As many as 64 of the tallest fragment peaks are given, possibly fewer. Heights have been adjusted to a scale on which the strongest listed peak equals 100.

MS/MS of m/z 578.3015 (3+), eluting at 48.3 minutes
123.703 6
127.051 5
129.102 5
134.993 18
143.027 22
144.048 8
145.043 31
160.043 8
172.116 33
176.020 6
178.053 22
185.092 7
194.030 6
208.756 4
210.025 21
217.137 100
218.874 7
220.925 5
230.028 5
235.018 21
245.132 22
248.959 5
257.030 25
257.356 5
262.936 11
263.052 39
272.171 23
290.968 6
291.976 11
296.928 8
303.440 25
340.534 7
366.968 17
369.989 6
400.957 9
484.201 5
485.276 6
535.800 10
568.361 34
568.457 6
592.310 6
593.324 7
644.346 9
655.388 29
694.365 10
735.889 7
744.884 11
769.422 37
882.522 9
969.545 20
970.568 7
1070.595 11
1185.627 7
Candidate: MLTTTDTSLNSPAKPR (99%)
Calculated monoisotopic mass: 1731.8825 Da
Precursor error: +0.1 ppm
Explained intensity: 44%
Bond coverage: 10 of 15
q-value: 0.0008
Source protein: MAP/microtubule affinity-regulating kinase 3 (Dvir\GJ20472, B4LNW1)
Location: 940-955
Organism: Drosophila virilis
Order taken from the database: M1-L2, P12-K14, P15-R16
Marked peaks: SP internal (185.092); a_2 (217.137); b_2 (245.132); y_2 (272.171); y_9^2 (485.276); y_10^2 (535.800); y_5 (568.361); y_11^2 (593.324); y_6 (655.388); y_13^2 (694.365); y_14-H2O^2 (735.889); y_14^2 (744.884); y_7 (769.422); y_8 (882.522); y_9 (969.545); y_10 (1070.595); y_11 (1185.627)

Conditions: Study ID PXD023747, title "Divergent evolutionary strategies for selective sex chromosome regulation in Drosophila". Derived from Drosophila virilis. Digestion protease: trypsin. MS2 spectra: HCD, acquired on Q Exactive HF.